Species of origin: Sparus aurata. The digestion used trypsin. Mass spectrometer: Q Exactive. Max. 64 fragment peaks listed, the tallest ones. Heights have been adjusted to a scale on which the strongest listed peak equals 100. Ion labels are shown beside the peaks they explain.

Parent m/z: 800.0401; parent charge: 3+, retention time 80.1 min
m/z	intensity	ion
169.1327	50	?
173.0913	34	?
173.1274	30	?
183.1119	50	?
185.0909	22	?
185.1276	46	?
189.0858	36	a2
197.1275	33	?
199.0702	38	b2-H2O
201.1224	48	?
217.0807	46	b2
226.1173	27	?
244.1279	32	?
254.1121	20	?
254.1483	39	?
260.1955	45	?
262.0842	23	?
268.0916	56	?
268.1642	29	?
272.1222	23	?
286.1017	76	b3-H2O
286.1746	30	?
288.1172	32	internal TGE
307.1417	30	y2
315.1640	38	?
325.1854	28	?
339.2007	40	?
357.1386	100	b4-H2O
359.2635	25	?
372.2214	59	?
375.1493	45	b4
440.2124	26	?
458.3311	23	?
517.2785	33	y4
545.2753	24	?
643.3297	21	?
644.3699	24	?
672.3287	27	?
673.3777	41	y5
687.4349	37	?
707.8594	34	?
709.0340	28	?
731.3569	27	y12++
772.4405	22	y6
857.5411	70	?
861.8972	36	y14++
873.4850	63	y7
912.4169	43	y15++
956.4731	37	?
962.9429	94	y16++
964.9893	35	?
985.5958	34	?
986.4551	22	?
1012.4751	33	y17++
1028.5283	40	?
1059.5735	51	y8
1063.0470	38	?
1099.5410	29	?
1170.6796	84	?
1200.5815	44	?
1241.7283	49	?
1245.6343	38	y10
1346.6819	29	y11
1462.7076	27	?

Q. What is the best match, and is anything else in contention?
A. DTSAVTTC(cam)TDTGEWTVRPIC(cam)K, 0.99
Likely also present: LATAAGQQGLTQVVLK (2+), giving 185.1276 [b2]; 260.1955 [y2]; 286.1746 [b3]; 359.2635 [y3]; 458.3311 [y4]; 687.4349 [y6]; 857.5411 [y8]; 985.5958 [y9]; 1170.6796 [y11]